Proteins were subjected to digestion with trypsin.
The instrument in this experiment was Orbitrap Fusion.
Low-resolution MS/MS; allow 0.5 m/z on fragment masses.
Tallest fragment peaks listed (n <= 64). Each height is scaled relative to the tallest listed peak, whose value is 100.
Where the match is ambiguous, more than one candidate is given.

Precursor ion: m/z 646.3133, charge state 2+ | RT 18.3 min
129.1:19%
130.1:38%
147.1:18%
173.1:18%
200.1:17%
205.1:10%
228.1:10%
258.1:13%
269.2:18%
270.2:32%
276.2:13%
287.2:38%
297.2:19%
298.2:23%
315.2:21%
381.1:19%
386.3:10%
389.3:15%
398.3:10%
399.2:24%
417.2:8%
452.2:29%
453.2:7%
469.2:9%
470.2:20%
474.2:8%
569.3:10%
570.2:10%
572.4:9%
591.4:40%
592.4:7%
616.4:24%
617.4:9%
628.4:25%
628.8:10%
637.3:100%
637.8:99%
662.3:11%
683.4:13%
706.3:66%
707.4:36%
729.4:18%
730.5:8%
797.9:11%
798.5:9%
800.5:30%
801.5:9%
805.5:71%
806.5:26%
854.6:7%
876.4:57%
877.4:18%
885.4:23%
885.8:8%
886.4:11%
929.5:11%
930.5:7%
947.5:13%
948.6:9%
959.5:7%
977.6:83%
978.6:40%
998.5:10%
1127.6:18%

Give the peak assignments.
147.1 [y1+ +K] | 276.2 [y2+ +E] | 389.3 [y3+ +I] | 591.4 [y5+ +SD] | 706.3 [y6+ +D] | 805.5 [y7+ +V] | 876.4 [y8+ +A] | 977.6 [y9+ +T] | 315.2 [b2+ +QW] | 129.1 [y1-H2O+] | 130.1 [y1-NH3+] | 959.5 [y9-H2O+] | 297.2 [b2-H2O+] | 298.2 [b2-NH3+] | 398.3 [b3-H2O+] | 399.2 [b3-NH3+] | 469.2 [b4-H2O+] | 470.2 [b4-NH3+] | 569.3 [b5-NH3+] | 683.4 [b6-H2O+] | 885.4 [b8-H2O+] | 998.5 [b9-H2O+] | 1127.6 [b10-H2O+] | 287.2 [a2+] | 637.3 [parent-H2O++] | 592.4 [y5+ isotope] | 707.4 [y6+ isotope] | 806.5 [y7+ isotope] | 877.4 [y8+ isotope] | 978.6 [y9+ isotope]

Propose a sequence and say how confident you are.
QWTAVDSDIEK - 99%

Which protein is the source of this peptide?
Glycosyl hydrolase BNR repeat-containing protein (Nmar_1660, A9A1P1), residues 209 to 219.